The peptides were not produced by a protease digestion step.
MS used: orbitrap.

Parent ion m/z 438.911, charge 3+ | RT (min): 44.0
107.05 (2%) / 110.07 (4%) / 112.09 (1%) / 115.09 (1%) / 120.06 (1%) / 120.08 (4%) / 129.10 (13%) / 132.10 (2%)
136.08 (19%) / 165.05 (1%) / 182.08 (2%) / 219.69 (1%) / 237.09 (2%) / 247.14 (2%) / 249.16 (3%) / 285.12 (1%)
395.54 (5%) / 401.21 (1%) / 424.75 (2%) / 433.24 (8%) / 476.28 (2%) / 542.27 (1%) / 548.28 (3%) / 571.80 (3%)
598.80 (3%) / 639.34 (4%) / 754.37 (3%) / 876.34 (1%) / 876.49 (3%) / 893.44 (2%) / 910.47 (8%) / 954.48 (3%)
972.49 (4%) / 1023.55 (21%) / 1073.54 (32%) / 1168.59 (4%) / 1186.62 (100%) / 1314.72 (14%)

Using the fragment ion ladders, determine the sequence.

The neutral mass calculated from the precursor m/z 438.911 and charge 3+ is 1313.711 Da.

y ions, from the C-terminus, starting at water plus a proton (19.018):
y1 132.10: +113.08 = L/I
y? 476.28: +344.18 = a gap of unknown composition
y? 639.34: +163.06 = Y
y? 754.37: +115.03 = D
y? 910.47: +156.10 = R
y? 1023.55: +113.08 = L/I
y? 1186.62: +163.07 = Y
MH+ minus the last y ion: 128.10 = K

These singly charged ions give only part of the sequence: KYLRDY<gap 344.18>L. Mass does not tell L from I, so L stands for either.

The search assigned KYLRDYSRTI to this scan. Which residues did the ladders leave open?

344.18 = SRT (calculated 344.181)
The whole peptide comes to 1313.709 Da, against 1313.711 measured.

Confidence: confident, 99%
Fragment matches: 132.10 = y1, 476.28 = y4, 639.34 = y5, 754.37 = y6, 910.47 = y7, 1023.55 = y8, 1186.62 = y9, 893.44 = y7-17, 433.24 = precursor-17^3, 548.28 = internal-YLRD, 112.09 = R-17 immonium, 136.08 = Y immonium